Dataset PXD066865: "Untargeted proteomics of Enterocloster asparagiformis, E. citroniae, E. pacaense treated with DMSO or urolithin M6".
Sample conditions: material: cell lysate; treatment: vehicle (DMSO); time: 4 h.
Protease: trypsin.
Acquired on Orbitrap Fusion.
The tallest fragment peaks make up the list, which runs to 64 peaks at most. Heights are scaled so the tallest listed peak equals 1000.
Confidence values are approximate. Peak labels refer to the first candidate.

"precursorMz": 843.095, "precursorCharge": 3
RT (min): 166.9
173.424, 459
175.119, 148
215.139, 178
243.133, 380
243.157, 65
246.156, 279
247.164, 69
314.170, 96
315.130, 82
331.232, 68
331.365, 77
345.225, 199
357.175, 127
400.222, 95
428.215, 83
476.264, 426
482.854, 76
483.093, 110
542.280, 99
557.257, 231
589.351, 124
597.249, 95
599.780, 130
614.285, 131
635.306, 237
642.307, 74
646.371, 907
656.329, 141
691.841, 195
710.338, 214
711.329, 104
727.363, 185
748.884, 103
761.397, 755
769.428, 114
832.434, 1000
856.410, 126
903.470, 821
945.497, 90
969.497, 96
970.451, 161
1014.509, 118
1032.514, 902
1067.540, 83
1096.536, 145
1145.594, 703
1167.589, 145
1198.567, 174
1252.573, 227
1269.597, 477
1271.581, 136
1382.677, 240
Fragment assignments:
m/z 175.12: y1
m/z 215.14: a2
m/z 243.13: b2
m/z 246.16: y2
m/z 314.17: int. IEA
m/z 315.13: int. ENA
m/z 345.23: y3
m/z 357.18: b3
m/z 400.22: a4
m/z 428.22: b4
m/z 476.26: y4
m/z 557.26: b5
m/z 589.35: y5
m/z 597.25: b6-NH3
m/z 614.29: b6
m/z 646.37: y6
m/z 710.34: b7-NH3
m/z 727.36: b7
m/z 761.40: y7
m/z 832.43: y8
m/z 856.41: b8
m/z 903.47: y9
m/z 970.45: b9
m/z 1014.51: y10-H2O
m/z 1032.51: y10
m/z 1145.59: y11
m/z 1198.57: b11
m/z 1252.57: b12-NH3
m/z 1269.60: b12
m/z 1382.68: b13
Match: IENAEGIENLDAIIEAADGIMVAR [99%]
Modified residues: none
Calculated mass: 2526.2636 Da
Bonds covered: 21 of 23
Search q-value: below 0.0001
Organism: Enterocloster citroniae
Neutral mass: 2526.263 Da